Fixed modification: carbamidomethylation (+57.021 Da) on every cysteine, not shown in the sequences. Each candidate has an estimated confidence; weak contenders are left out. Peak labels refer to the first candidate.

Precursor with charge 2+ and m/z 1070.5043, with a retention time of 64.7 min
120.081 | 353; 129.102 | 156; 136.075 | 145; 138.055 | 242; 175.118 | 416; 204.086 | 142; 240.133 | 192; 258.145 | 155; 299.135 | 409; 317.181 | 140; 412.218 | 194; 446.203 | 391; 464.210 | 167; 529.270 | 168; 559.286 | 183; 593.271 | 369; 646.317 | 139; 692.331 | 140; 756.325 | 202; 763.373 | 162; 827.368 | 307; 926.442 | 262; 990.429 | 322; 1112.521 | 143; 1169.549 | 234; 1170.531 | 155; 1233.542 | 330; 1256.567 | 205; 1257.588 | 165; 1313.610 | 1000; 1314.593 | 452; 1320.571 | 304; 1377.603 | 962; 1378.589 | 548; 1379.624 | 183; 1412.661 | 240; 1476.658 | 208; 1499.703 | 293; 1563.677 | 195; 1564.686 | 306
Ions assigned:
y1 +R: 175.12
y5: 593.27
y6 +Y: 756.33
y7 +A: 827.37
y8 +Y: 990.43
y11 +GSV: 1233.54
y12 +S: 1320.57
y13 +G: 1377.60
y14 +V: 1476.66
y15 +S: 1563.68
b3 +ISG: 258.15
b14: 1313.61
y5-CH4SO: 529.27
y6-CH4SO: 692.33
y7-CH4SO: 763.37
y11-CH4SO: 1169.55
y15-CH4SO: 1499.70
b3-H2O: 240.13
b5-H2O: 412.22
b6-H2O: 559.29
b7-H2O: 646.32
imm F: 120.08
imm Y: 136.08
y15+i: 1564.69
Potential peptides:
1) ISGATFSVGSGSVYAYGVM(ox)DR: 99%
Modifications: oxidation on M19
Chemical formula: C93H142N24O32S
Matched intensity: 65%
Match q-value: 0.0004
Protein match: Proteasome subunit beta type-5 (PSMB5, P28074)
Location: 180-200
Measured neutral mass: 2138.994 Da
Order not shown by the fragments: I1-G3, A4-F6, G11-V13, G17-D20

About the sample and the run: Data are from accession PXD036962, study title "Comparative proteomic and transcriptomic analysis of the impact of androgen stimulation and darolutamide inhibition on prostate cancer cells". Taxonomy: Homo sapiens. The peptides result from digestion with trypsin. MS instrument: Q Exactive Plus | fragmentation: HCD.